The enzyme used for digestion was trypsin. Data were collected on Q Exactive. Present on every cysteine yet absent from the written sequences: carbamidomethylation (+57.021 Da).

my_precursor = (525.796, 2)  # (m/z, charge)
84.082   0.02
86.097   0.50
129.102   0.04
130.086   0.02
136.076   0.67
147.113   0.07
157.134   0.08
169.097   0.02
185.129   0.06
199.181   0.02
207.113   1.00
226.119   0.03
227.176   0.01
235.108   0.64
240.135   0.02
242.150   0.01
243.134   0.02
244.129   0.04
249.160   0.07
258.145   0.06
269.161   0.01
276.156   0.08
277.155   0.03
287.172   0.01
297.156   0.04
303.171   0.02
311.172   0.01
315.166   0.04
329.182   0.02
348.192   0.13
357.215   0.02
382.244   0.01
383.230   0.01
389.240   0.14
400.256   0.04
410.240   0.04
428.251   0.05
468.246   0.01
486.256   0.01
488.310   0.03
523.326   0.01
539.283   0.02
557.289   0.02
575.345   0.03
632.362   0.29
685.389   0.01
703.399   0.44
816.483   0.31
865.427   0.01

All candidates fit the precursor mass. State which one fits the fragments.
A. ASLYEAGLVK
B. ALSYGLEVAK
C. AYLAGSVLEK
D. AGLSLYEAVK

Candidate C. b and y ions matched to peaks: 1 for A, 2 for B, 10 for C and 3 for D.

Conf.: 0.99
Peak identities: [(84.082, "Imm-K-17"), (86.097, "Imm-L/I"), (129.102, "y1-18"), (130.086, "y1-17"), (136.076, "Imm-Y"), (147.113, "y1"), (157.134, "internal-LA-28"), (185.129, "internal-LA"), (207.113, "a2"), (226.119, "internal-GSV-18"), (235.108, "b2"), (242.150, "internal-LAG"), (243.134, "internal-LE"), (244.129, "internal-GSV"), (249.160, "internal-YL-28"), (258.145, "y2-18"), (276.156, "y2"), (277.155, "internal-YL"), (315.166, "internal-AGSV"), (329.182, "internal-LAGS"), (348.192, "b3"), (357.215, "internal-GSVL"), (389.240, "y3"), (488.310, "y4"), (575.345, "y5"), (632.362, "y6"), (685.389, "y7-18"), (703.399, "y7"), (816.483, "y8")]